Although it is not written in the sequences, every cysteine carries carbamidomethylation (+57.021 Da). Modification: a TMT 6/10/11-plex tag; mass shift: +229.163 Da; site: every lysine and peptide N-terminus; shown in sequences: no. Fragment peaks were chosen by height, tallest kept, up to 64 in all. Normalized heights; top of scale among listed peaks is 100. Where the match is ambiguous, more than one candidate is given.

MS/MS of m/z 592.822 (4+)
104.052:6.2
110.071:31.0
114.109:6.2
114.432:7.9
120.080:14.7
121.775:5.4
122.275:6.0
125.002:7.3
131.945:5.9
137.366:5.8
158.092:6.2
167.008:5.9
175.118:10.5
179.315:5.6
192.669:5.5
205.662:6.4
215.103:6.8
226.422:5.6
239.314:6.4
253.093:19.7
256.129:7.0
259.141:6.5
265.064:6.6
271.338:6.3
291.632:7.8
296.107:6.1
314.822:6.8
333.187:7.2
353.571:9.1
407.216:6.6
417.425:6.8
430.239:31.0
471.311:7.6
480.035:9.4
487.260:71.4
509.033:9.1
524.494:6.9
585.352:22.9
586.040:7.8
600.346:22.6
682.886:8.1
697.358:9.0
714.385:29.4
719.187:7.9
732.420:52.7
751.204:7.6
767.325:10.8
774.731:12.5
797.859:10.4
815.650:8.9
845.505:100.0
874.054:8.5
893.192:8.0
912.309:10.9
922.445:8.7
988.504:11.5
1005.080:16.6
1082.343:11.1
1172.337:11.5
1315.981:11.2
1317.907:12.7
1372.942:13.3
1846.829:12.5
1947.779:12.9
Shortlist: {"QINFIHDVVDMLNIGPGTR": "99%"}
Monoisotopic mass: 2367.2572 Da | Backbone bonds with an ion: 10 of 18 | Order taken from the database: Q1-I2, H6-L12, G17-T18
Matched peaks: 104.052 -> immonium M, 110.071 -> immonium H, 120.080 -> immonium F, 158.092 -> y1-17, 175.118 -> y1, 215.103 -> int(DV), 253.093 -> int(HD), 256.129 -> int(PGT), 259.141 -> y2-17, 333.187 -> y3, 430.239 -> y4, 471.311 -> b2, 487.260 -> y5, 585.352 -> b3, 600.346 -> y6, 697.358 -> y7-17, 714.385 -> y7, 732.420 -> b4, 845.505 -> b5

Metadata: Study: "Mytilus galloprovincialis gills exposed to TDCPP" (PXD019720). The sample was prepared from Mytilus galloprovincialis. Recorded for this sample: run type: fraction series; material: gills; mixed conditions: control, solvent control (acetone) and TDCPP 10 µg/L at 7 and 28 days; extract: high pH reversed-phase peptide fraction; fraction: fraction 7. Protein cleavage by trypsin. Mass spectrometer used: LTQ Orbitrap Elite.